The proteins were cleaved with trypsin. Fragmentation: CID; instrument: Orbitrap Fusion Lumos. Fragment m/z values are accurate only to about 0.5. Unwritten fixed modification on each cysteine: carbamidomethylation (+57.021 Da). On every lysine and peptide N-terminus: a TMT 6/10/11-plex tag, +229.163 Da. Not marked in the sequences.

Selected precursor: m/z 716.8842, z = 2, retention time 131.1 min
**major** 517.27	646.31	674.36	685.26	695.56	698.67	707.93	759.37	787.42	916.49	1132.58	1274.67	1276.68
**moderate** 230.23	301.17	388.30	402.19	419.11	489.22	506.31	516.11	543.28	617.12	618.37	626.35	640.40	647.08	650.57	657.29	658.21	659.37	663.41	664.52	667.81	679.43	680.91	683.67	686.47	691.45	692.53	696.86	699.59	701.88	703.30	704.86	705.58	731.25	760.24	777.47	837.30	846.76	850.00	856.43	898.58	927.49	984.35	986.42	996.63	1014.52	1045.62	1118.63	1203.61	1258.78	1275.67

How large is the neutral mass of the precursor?
The expression (m/z − 1.00728) × 2 evaluates to 1431.754 Da.

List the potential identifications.
* ASEEIPASPFR | almost certain, 99%

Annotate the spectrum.
759.37: b5; 646.31: b4; 674.36: y6; 707.93: precursor-H2O++; 787.42: y7; 1132.58: y10; 916.49: y8; 517.27: b3; 1014.52: b8; 927.49: b7; 402.19: y3-NH3; 489.22: a3 or y4-NH3; 618.37: a4; 1258.78: b10; 657.29: y6-NH3; 301.17: b1; 1045.62: y9; 506.31: y4; 760.24: b5 M+1; 419.11: y3; 856.43: b6; 658.21: y6-NH3 M+1; 388.30: b2; 898.58: y8-H2O

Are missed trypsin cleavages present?
None.

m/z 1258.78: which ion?
The identity of the m/z 1258.78 peak is b10: the first 10 residues (ASEEIPASPF), charge 1+.

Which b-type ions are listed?
b1, b2, b3, b4, b5, b6, b7, b8 and b10.